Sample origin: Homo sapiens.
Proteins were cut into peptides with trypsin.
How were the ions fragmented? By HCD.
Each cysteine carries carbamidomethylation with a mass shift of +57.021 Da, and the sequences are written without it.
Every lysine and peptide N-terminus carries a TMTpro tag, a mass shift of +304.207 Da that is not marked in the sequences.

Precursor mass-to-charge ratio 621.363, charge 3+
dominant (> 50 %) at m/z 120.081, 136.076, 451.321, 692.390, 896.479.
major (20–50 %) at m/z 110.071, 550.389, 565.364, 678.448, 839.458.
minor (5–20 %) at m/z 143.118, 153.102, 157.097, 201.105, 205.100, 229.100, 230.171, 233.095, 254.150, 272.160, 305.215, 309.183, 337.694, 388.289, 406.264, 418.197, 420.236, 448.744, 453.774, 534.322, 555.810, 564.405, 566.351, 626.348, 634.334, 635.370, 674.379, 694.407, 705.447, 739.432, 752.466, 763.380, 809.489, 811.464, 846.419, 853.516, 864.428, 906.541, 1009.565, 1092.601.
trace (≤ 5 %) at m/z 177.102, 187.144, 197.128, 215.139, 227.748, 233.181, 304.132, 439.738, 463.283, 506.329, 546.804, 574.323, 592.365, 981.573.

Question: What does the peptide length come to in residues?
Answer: 13 residues in total.

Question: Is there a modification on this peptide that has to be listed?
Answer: No modification to report.

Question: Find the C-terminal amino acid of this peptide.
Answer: Lysine, i.e. K.

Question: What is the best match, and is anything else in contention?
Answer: TGATGFGLTMAVK
Assignment confidence: 99%
Alternative assignments: none found

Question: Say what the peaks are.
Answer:
ion	m/z
y1	451.32
y2	550.39
y4	752.47
y5	853.52
b1	406.26
b2	463.28
b3	534.32
b4	635.37
b5	692.39
b6	839.46
b7	896.48
b8	1009.57
b5-H2O	674.38
b9-H2O	1092.60
a3	506.33
a6	811.46
a8	981.57
internal LT-CO	187.14
internal LT-H2O	197.13
internal TM-CO	205.10
internal LT	215.14
internal TM	233.10
internal GLT-H2O	254.15
internal GLT	272.16
internal TMA	304.13
F immonium	120.08
tag ion	305.22